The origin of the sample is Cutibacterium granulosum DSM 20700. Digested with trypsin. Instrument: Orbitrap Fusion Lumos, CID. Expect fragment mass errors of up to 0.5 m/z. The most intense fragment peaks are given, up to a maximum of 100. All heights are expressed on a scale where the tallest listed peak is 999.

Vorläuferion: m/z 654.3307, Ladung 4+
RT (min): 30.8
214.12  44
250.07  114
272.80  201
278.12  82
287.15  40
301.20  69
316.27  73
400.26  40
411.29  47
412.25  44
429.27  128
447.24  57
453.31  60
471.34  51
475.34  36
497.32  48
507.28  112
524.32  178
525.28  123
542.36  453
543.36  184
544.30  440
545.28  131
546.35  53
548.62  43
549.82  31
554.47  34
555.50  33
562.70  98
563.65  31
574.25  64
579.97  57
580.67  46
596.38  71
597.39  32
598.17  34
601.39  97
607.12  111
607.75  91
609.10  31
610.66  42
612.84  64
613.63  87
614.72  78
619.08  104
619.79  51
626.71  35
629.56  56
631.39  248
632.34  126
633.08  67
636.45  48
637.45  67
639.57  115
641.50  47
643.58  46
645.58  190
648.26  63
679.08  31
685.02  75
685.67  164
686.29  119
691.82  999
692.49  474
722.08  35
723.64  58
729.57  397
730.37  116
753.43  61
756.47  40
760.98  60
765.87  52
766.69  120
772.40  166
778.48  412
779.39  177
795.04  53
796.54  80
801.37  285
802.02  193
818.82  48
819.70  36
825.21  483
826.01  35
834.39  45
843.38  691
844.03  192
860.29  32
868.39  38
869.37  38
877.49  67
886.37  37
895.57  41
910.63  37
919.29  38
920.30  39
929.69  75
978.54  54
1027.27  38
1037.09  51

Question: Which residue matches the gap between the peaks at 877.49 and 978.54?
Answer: The difference is 101.05, which corresponds to threonine (T), residue mass 101.05.

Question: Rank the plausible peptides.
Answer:
#1 AAASQLPPHSHGTIHMTVFSPASNR 99%

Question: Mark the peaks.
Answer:
y4+ 447.24
y5+ 544.30
y5++ 272.80
y6+ 631.39
y7+ 778.48
y8+ 877.49
y9+ 978.54
y19++ 1037.09
y19+++ 691.82
y20+++ 729.57
y21+++ 772.40
y22+++ 801.37
y23+++ 825.21
b3+ 214.12
b4+ 301.20
b5+ 429.27
b6+ 542.36
b15++ 753.43
b5-H2O+ 411.29
b6-H2O+ 524.32
b6+ iso1 543.36
y5+ iso1 545.28
y6+ iso1 632.34
y7+ iso1 779.39

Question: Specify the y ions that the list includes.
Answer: y4, y5, y6, y7, y8, y9, y19, y20, y21, y22 and y23.

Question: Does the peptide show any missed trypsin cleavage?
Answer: No missed cleavages.